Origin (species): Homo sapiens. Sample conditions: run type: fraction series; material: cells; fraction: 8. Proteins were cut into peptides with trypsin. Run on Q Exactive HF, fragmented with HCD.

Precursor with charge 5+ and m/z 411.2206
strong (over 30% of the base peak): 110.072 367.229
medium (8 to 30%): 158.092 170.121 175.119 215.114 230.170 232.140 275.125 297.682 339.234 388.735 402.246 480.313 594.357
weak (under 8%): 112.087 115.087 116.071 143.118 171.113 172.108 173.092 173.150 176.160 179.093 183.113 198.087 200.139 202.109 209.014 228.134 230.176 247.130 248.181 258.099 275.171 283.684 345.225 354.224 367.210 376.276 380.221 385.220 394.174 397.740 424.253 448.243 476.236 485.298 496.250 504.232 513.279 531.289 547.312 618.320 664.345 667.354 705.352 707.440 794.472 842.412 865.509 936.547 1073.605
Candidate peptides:
1. (+229.16)-HLNLSAAHHHSSEGLGR (99%)
Modifications: a TMT 6/10/11-plex tag on the N-terminus
Elemental formula: C84[13C]4H139N30[15N]O26
Monoisotopic mass: 2051.0612 Da
Error: +2.6 ppm
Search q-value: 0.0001
From protein: F-box/LRR-repeat protein 18 (FBXL18, Q96ME1)
Taxon: Homo sapiens
Stretches of unproven order: none
Peak assignments: 110.072 -> imm. H; 112.087 -> imm. R-NH3; 143.118 -> int(GL-CO); 158.092 -> y1-NH3; 171.113 -> int(GL); 175.119 -> y1; 200.139 -> int(LN-CO); 215.114 -> y2-NH3; 228.134 -> int(LN); 230.170 -> cleaved tag; 232.140 -> y2; 247.130 -> int(HH-CO); 275.125 -> int(HH); 297.682 -> b3++; 339.234 -> a1; 345.225 -> y3; 354.224 -> b4++; 367.229 -> b1; 385.220 -> y4-NH3; 388.735 -> b5-H2O++; 397.740 -> b5++; 402.246 -> y4; 424.253 -> b6-H2O++; 480.313 -> b2; 513.279 -> y5-H2O; 531.289 -> y5; 594.357 -> b3; 618.320 -> y6; 705.352 -> y7; 707.440 -> b4; 794.472 -> b5; 842.412 -> y8; 865.509 -> b6; 936.547 -> b7; 1073.605 -> b8